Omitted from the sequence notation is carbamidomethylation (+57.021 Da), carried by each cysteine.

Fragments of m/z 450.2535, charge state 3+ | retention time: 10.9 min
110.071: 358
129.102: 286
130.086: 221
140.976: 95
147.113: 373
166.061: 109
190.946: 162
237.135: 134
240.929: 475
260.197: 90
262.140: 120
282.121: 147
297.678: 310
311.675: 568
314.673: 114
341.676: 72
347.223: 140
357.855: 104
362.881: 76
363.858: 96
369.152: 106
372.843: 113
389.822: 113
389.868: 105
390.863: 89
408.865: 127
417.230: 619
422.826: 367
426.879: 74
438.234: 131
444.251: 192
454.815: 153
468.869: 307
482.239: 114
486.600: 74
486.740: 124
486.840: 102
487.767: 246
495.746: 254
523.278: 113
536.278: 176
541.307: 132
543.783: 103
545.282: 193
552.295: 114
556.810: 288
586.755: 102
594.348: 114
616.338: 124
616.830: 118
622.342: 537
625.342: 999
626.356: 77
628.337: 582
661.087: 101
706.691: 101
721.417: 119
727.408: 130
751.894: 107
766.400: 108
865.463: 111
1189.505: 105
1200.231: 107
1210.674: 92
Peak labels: y1 +K 147.113, y2 +L 260.197, y5 +GHS 541.307, y6 +S 628.337, y6^2 314.673, y7 +V 727.408, y11^2 556.810, y12^2 +H 625.342, y12^3 417.230, b2 +VH 237.135, b6 622.342, b6^2 311.675, b7 +V 721.417, b9 +SG 865.463, b11^2 +HS 545.282, y1-18 129.102, y1-17 130.086, y12-18^2 616.338, y12-17^2 616.830, b11-18^2 536.278, a6 594.348, p-18^3 444.251, int SGH 282.121, int SGHS 369.152, Imm-H 110.071
Match: VHRTGAVSGHSLK
P(correct): 99%
Theoretical neutral mass: 1347.7371 Da; Share of listed intensity explained: 55%; From protein: Plasma kallikrein (KLKB1, P03952); Order taken from the database: R3-A6, H10-S11

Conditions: Material from Homo sapiens was analysed. The enzyme used for digestion was trypsin. Dissociation method: HCD.